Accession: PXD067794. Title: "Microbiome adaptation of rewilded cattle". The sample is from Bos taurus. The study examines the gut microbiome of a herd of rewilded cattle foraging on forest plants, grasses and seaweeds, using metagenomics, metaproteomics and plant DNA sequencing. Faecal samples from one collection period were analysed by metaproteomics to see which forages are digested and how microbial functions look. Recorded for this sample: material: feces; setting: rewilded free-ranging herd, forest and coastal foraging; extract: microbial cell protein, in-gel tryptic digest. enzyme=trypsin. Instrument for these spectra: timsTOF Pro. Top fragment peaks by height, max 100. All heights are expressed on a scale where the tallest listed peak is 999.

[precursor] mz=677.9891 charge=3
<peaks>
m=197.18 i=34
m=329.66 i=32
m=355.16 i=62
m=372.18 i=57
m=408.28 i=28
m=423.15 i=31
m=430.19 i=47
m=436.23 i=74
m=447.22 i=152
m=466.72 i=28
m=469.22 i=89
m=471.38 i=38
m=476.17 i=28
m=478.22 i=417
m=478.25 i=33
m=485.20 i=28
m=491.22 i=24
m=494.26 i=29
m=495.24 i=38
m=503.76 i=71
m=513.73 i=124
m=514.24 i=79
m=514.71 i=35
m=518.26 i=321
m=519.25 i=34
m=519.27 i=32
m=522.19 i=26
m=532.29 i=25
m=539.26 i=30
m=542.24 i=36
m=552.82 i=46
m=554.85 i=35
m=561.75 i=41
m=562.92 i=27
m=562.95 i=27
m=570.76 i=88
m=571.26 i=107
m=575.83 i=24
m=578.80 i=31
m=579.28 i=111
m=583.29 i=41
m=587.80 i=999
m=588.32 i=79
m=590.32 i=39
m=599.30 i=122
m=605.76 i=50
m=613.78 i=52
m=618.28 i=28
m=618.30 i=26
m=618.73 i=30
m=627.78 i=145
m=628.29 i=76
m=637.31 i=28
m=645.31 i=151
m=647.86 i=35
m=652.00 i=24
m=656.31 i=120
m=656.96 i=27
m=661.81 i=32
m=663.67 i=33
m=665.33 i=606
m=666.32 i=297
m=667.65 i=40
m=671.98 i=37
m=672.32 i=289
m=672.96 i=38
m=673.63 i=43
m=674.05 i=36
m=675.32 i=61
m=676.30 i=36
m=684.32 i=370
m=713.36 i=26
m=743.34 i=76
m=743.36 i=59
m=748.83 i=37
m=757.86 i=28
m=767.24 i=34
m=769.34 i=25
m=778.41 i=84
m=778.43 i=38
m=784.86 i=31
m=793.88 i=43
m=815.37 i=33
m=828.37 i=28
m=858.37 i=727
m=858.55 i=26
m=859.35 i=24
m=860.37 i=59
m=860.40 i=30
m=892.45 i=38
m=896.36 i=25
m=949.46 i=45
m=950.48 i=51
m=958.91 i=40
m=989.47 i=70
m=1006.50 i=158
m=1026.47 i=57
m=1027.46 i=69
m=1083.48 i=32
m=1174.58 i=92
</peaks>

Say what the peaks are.
b7 2+ = 372.18; YGSD internal = 423.15; y4-NH3 = 430.19; b4 = 436.23; y4 = 447.22; y9-NH3 2+ = 466.72; b9-H2O 2+ = 469.22; b9 2+ = 478.22; y10-NH3 2+ = 495.24; y10 2+ = 503.76; b10 2+ = 513.73; y5 = 518.26; y11 2+ = 539.26; b11 2+ = 542.24; b12-H2O 2+ = 561.75; b12 2+ = 570.76; b12 2+ isotope = 571.26; y12-H2O 2+ = 578.80; y12-NH3 2+ = 579.28; y12 2+ = 587.80; b5 = 599.30; b13 2+ = 627.78; y13 2+ = 645.31; b6 = 656.31; y6 = 665.33; precursor-H2O 3+ = 671.98; precursor-NH3 3+ = 672.32; b14-H2O 2+ = 675.32; b14 2+ = 684.32; b7 = 743.36; b15 2+ = 757.86; y7 = 778.41; b16-NH3 2+ = 784.86; b8 = 858.37; y8 = 892.45; y9 = 949.46; y10-NH3 = 989.47; y10 = 1006.50; b10 = 1026.47; b10 isotope = 1027.46; b11 = 1083.48; y12 = 1174.58

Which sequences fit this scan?
HLANYGSDPAGGNLFAGNEK
Match probability: 99%

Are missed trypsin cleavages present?
None were missed.